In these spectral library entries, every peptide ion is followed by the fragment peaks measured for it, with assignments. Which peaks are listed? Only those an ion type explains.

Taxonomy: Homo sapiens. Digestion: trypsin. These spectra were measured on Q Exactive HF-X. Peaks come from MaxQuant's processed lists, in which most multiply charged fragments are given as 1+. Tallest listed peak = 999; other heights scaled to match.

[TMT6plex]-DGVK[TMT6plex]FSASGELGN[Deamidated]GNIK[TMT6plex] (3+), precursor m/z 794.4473
2037.144 <82> (y16)
1892.981 <100> (b15)
1881.042 <32> (y14)
1721.916 <259> (b13)
1606.888 <111> (b12)
1436.782 <638> (b10)
1408.786 <295> (a10)
1307.739 <179> (b9)
1250.718 <139> (b8)
1222.722 <68> (a8)
1218.653 <35> (y10)
1163.685 <150> (b7)
1135.690 <118> (a7)
1131.626 <42> (y9)
1092.648 <181> (b6)
1064.653 <74> (a6)
1005.614 <92> (b5)
945.560 <89> (y7)
858.547 <134> (b4)
832.475 <245> (y6)
830.552 <39> (a4)
775.450 <166> (y5)
660.426 <579> (y4)
603.405 <62> (y3)
501.288 <75> (b3)
489.361 <125> (y2)
473.293 <69> (a3)
402.220 <60> (b2)
376.277 <485> (y1)
345.198 <203> (b1)
230.171 <999> (whole tag)
120.081 <99> (imm(F))
Estimated confidence: 99%

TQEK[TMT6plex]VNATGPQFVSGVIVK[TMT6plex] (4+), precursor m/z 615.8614
1530.815 <85> (b12)
1512.799 <69> (b12-18)
1383.747 <152> (b11)
1365.730 <112> (b11-18)
1255.688 <59> (b10)
1158.636 <197> (b9)
1140.621 <123> (b9-18)
1101.614 <178> (b8)
1083.599 <44> (b8-18)
1000.566 <176> (b7)
972.570 <34> (a7)
929.529 <127> (b6)
831.553 <187> (y6)
815.482 <120> (b5)
744.520 <88> (y5)
716.416 <143> (b4)
687.499 <35> (y4)
588.430 <523> (y3)
487.309 <61> (int. EK[TMT6plex])
475.345 <999> (y2)
430.210 <30> (int. GPQF)
384.188 <72> (int. TGPQ)
376.277 <900> (y1)
373.188 <74> (int. PQF)
283.142 <137> (int. GPQ)
244.130 <90> (int. VSG)
230.171 <566> (whole tag)
230.114 <107> (b2)
226.119 <279> (int. PQ)
213.160 <39> (int. VI)
185.165 <127> (int. VI-28)
155.082 <94> (int. GP)
120.081 <552> (imm(F))
101.071 <111> (imm(Q))
Estimated confidence: 99%

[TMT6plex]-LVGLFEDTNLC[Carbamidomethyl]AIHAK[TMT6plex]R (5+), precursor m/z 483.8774
1656.872 <33> (y12)
1639.858 <22> (y12-17)
1527.829 <106> (y11)
1510.810 <32> (y11-17)
1412.802 <85> (y10)
1395.781 <26> (y10-17)
1311.754 <170> (y9)
1294.728 <64> (y9-17)
1197.711 <260> (y8)
1084.627 <617> (y7)
1067.600 <73> (y7-17)
924.596 <388> (y6)
853.558 <133> (y5)
759.499 <58> (b5)
740.475 <196> (y4)
723.448 <46> (y4-17)
612.430 <390> (b4)
603.415 <68> (y3)
586.389 <23> (y3-17)
584.435 <160> (a4)
499.345 <786> (b3)
471.348 <24> (a3)
442.324 <161> (b2)
414.329 <34> (a2)
392.146 <19> (int. FED)
343.255 <230> (b1)
331.125 <20> (int. DTN)
322.188 <21> (int. AIH)
315.260 <111> (a1)
313.115 <29> (int. DTN-18)
277.119 <55> (int. FE)
249.124 <115> (int. FE-28)
245.077 <31> (int. ED)
232.075 <25> (int. C[Carbamidomethyl]A)
230.171 <216> (whole tag)
227.067 <46> (int. ED-18)
217.082 <51> (int. DT)
216.098 <55> (int. TN)
199.072 <59> (int. DT-18)
189.087 <45> (int. DT-28)
175.119 <78> (y1)
133.043 <36> (imm(C(cam)))
120.081 <999> (imm(F))
110.071 <73> (imm(H))
102.055 <72> (imm(E))
Estimated confidence: 99%

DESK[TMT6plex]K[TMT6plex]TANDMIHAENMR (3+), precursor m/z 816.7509
1447.783 <999> (b9)
1332.756 <222> (b8)
1218.712 <87> (b7)
1190.713 <67> (a7)
1147.676 <123> (b6)
1119.677 <74> (a6)
1046.626 <96> (b5)
757.342 <411> (y6)
689.367 <66> (b4)
620.282 <251> (y5)
549.244 <99> (y4)
420.203 <213> (y3)
403.177 <73> (y3-17)
230.171 <988> (whole tag)
175.120 <445> (y1)
158.093 <61> (y1-17)
112.087 <58> (imm(R-17))
110.072 <362> (imm(H))
Estimated confidence: 99%